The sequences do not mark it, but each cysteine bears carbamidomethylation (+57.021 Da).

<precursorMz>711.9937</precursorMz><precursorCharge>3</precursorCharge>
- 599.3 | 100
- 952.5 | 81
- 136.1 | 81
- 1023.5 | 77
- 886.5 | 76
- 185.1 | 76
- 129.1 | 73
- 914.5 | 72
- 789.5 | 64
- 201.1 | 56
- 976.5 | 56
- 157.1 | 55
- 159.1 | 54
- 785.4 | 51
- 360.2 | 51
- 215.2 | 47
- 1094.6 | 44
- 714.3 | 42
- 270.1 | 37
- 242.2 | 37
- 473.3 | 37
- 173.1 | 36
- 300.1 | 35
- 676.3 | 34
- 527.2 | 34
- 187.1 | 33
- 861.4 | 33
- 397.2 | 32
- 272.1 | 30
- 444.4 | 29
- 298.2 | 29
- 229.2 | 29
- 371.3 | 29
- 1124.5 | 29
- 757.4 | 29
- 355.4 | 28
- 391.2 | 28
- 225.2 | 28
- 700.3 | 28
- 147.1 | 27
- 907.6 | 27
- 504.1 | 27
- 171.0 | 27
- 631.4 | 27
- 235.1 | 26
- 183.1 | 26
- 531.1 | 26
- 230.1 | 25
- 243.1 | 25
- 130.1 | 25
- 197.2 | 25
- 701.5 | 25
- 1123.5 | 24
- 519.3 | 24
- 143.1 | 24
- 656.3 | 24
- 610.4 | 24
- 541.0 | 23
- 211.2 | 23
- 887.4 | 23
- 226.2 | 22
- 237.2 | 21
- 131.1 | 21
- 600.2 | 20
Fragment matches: 129.1 is a1+, 136.1 is immonium Y, 157.1 is y1-H2O+, 159.1 is immonium W, 242.2 is a2+, 270.1 is b2+, 527.2 is b4+, 599.3 is y5+, 600.2 is y5+ M+1, 656.3 is b5+, 714.3 is y6+, 757.4 is a6+, 785.4 is b6+, 861.4 is y7+, 914.5 is b7+, 976.5 is y8+, 1123.5 is y9+
Top hit: RLWAEEEPFDFDGGFYR (prob. 99%)
Modifications: none
Chemical formula: C100H132N24O29
Theoretical neutral mass: 2132.9592 Da
Precursor error: +0.0 ppm
Explained intensity: 34%
Cleavages seen: 10 of 16

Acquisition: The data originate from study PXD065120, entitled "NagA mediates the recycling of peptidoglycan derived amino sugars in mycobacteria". The sample under study is from Mycolicibacterium smegmatis. Conditions of this sample: material: whole cells; medium: Middlebrook 7H9; time: mid-exponential phase (OD600 0.8); genotype: wild type. For digestion, trypsin was used. Acquisition instrument: Orbitrap Fusion. Fragment tolerance: 0.5 m/z.